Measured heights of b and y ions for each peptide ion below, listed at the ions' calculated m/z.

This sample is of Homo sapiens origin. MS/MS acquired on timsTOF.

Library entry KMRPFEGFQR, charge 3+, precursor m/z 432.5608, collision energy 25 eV
#1 pico 584.290 intens. 9999 y9++
#2 pico 303.178 intens. 5893 y2+
#3 pico 518.770 intens. 5678 y8++
#4 pico 507.267 intens. 2968 y4+
#5 pico 636.310 intens. 2751 y5+
#6 pico 497.252 intens. 2707 b8++
#7 pico 880.431 intens. 2619 y7+
#8 pico 846.429 intens. 2531 b7+
#9 pico 789.408 intens. 2184 b6+

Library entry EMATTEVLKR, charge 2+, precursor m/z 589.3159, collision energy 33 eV
#1 pico 644.409 intens. 9999 y5+
#2 pico 846.504 intens. 8315 y7+
#3 pico 917.541 intens. 7831 y8+
#4 pico 433.175 intens. 6806 b4+
#5 pico 332.127 intens. 6567 b3+
#6 pico 416.298 intens. 5419 y3+
#7 pico 745.457 intens. 3916 y6+
#8 pico 303.214 intens. 3071 y2+
#9 pico 515.366 intens. 3012 y4+
#10 pico 1048.582 intens. 2108 y9+

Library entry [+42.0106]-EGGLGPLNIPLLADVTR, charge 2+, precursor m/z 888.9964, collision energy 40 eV
#1 pico 399.187 intens. 9999 b4+
#2 pico 884.520 intens. 7997 y8+
#3 pico 490.262 intens. 4040 y4+
#4 pico 674.383 intens. 3999 y6+
#5 pico 1111.647 intens. 3584 y10+
#6 pico 561.299 intens. 2959 y5+
#7 pico 1378.805 intens. 2876 y13+
#8 pico 375.235 intens. 2790 y3+
#9 pico 286.103 intens. 2666 b3+
#10 pico 780.389 intens. 2583 b8+
#11 pico 666.346 intens. 2458 b7+
#12 pico 893.473 intens. 2375 b9+
#13 pico 456.209 intens. 1958 b5+
#14 pico 1402.758 intens. 1958 b14+
#15 pico 997.604 intens. 1916 y9+
#16 pico 1216.694 intens. 1916 b12+
#17 pico 1224.731 intens. 1916 y11+
#18 pico 553.262 intens. 1459 b6+
#19 pico 1321.784 intens. 1291 y12+

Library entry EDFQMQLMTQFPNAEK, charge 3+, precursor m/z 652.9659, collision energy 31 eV
#1 pico 533.255 intens. 9999 y9++
#2 pico 392.145 intens. 6220 b3+
#3 pico 558.288 intens. 5966 y5+
#4 pico 833.415 intens. 4707 y7+
#5 pico 705.357 intens. 4284 y6+
#6 pico 1178.587 intens. 4201 y10+
#7 pico 779.303 intens. 3864 b6+
#8 pico 934.463 intens. 3613 y8+

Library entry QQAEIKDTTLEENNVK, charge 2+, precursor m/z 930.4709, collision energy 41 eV
#1 pico 328.162 intens. 9999 b3+
#2 pico 570.288 intens. 8832 b5+
#3 pico 1290.654 intens. 7182 y11+
#4 pico 474.267 intens. 6118 y4+
#5 pico 732.352 intens. 5048 y6+
#6 pico 1015.505 intens. 4077 b9+
#7 pico 698.383 intens. 3591 b6+
#8 pico 1162.559 intens. 3591 y10+
#9 pico 457.204 intens. 3203 b4+
#10 pico 603.310 intens. 2815 y5+

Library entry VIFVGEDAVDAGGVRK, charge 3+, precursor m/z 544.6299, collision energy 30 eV
#1 pico 587.297 intens. 9999 y12++
#2 pico 436.751 intens. 4672 y9++
#3 pico 459.304 intens. 3408 y4+
#4 pico 516.318 intens. 3257 b5+
#5 pico 702.389 intens. 3105 y7+
#6 pico 710.365 intens. 2751 y14++
#7 pico 766.907 intens. 2575 y15++
#8 pico 516.325 intens. 2348 y5+
#9 pico 360.228 intens. 2298 b3+
#10 pico 294.185 intens. 1944 y6++
#11 pico 831.425 intens. 1894 b8+
#12 pico 1116.557 intens. 1843 b11+
#13 pico 636.831 intens. 1793 y13++
#14 pico 987.522 intens. 1439 y10+
#15 pico 760.388 intens. 1363 b7+
#16 pico 872.495 intens. 1338 y9+
#17 pico 1116.564 intens. 1086 y11+
#18 pico 1173.579 intens. 1061 b12+
#19 pico 801.458 intens. 934 y8+
#20 pico 1173.586 intens. 884 y12+
#21 pico 587.362 intens. 732 y6+
#22 pico 1272.654 intens. 682 y13+

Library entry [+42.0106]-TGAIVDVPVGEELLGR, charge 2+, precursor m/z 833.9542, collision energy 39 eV
#1 pico 599.304 intens. 9999 b6+
#2 pico 969.536 intens. 9408 y9+
#3 pico 272.124 intens. 6996 b3+
#4 pico 385.208 intens. 5873 b4+
#5 pico 1183.632 intens. 4162 y11+
#6 pico 345.224 intens. 3408 y3+
#7 pico 698.372 intens. 2927 b7+
#8 pico 894.493 intens. 2118 b9+
#9 pico 484.277 intens. 1676 b5+
#10 pico 872.484 intens. 1473 y8+
#11 pico 458.309 intens. 1400 y4+
#12 pico 773.415 intens. 1197 y7+
#13 pico 1282.700 intens. 1142 y12+
#14 pico 201.087 intens. 1105 b2+
#15 pico 587.351 intens. 1086 y5+
#16 pico 716.394 intens. 847 y6+
#17 pico 1068.605 intens. 737 y10+
#18 pico 795.425 intens. 644 b8+

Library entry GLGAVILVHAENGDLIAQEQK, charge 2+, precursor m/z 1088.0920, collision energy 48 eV
#1 pico 603.310 intens. 9999 y5+
#2 pico 829.478 intens. 7597 y7+
#3 pico 1001.526 intens. 6425 y9+
#4 pico 716.394 intens. 5473 y6+
#5 pico 1115.569 intens. 5248 y10+
#6 pico 398.240 intens. 4077 b5+
#7 pico 511.324 intens. 4077 b6+
#8 pico 532.273 intens. 3911 y4+
#9 pico 723.476 intens. 3296 b8+
#10 pico 1315.649 intens. 3127 y12+
#11 pico 931.572 intens. 2961 b10+
#12 pico 860.535 intens. 2680 b9+
#13 pico 1060.615 intens. 1955 b11+

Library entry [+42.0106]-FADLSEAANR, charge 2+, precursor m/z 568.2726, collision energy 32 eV
#1 pico 647.311 intens. 9999 y6+
#2 pico 376.150 intens. 5185 b3+
#3 pico 875.422 intens. 4973 y8+
#4 pico 760.395 intens. 3376 y7+
#5 pico 431.236 intens. 1806 y4+
#6 pico 560.279 intens. 1701 y5+
#7 pico 261.123 intens. 1452 b2+
#8 pico 289.162 intens. 1230 y2+
#9 pico 946.459 intens. 1073 y9+
#10 pico 776.346 intens. 1021 b7+
#11 pico 489.234 intens. 955 b4+
#12 pico 360.199 intens. 942 y3+
#13 pico 705.309 intens. 680 b6+

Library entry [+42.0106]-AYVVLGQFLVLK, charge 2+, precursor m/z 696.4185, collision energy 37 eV
#1 pico 1016.650 intens. 9999 y9+
#2 pico 277.118 intens. 8188 b2+
#3 pico 475.255 intens. 6498 b4+
#4 pico 588.339 intens. 6498 b5+
#5 pico 917.582 intens. 6000 y8+
#6 pico 472.349 intens. 5873 y4+
#7 pico 1115.719 intens. 5497 y10+
#8 pico 376.187 intens. 5248 b3+
#9 pico 747.476 intens. 4936 y6+
#10 pico 619.418 intens. 4187 y5+
#11 pico 804.498 intens. 4062 y7+
#12 pico 920.488 intens. 3750 b8+
#13 pico 359.265 intens. 3125 y3+

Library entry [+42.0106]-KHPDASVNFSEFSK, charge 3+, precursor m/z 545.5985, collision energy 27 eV
#1 pico 664.312 intens. 9999 y12++
#2 pico 339.664 intens. 9691 b6++
#3 pico 597.288 intens. 9691 y5+
#4 pico 858.399 intens. 9320 y7+
#5 pico 296.148 intens. 8642 b5++
#6 pico 891.432 intens. 8456 b8+
#7 pico 260.629 intens. 8022 b4++
#8 pico 446.220 intens. 7470 b8++
#9 pico 678.321 intens. 7099 b6+
#10 pico 381.213 intens. 6977 y3+
#11 pico 389.198 intens. 6113 b7++
#12 pico 510.256 intens. 5927 y4+
#13 pico 519.754 intens. 5615 b9++
#14 pico 479.237 intens. 4938 y8++
#15 pico 372.682 intens. 4628 y6++
#16 pico 591.289 intens. 4260 b5+
#17 pico 308.172 intens. 4074 b2+
#18 pico 777.389 intens. 3764 b7+
#19 pico 520.251 intens. 3518 b4+
#20 pico 957.468 intens. 3396 y8+
#21 pico 732.841 intens. 2407 y13++
#22 pico 744.356 intens. 2160 y6+

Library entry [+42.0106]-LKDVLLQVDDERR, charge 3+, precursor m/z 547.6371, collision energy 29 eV
#1 pico 679.357 intens. 9999 y11++
#2 pico 345.662 intens. 3542 y5++
#3 pico 743.405 intens. 2717 y12++
#4 pico 288.148 intens. 2636 y4++
#5 pico 515.767 intens. 2617 y8++
#6 pico 621.844 intens. 2480 y10++
#7 pico 655.846 intens. 2008 b11++
#8 pico 460.263 intens. 1831 y3+
#9 pico 572.309 intens. 1516 y9++
#10 pico 284.197 intens. 1496 b2+
#11 pico 395.196 intens. 1417 y6++
#12 pico 498.292 intens. 1398 b4+
#13 pico 459.225 intens. 1279 y7++
#14 pico 399.224 intens. 1083 b3+
#15 pico 733.896 intens. 1083 b12++
#16 pico 611.376 intens. 886 b5+
#17 pico 1030.528 intens. 630 y8+
#18 pico 575.290 intens. 551 y4+
#19 pico 789.385 intens. 532 y6+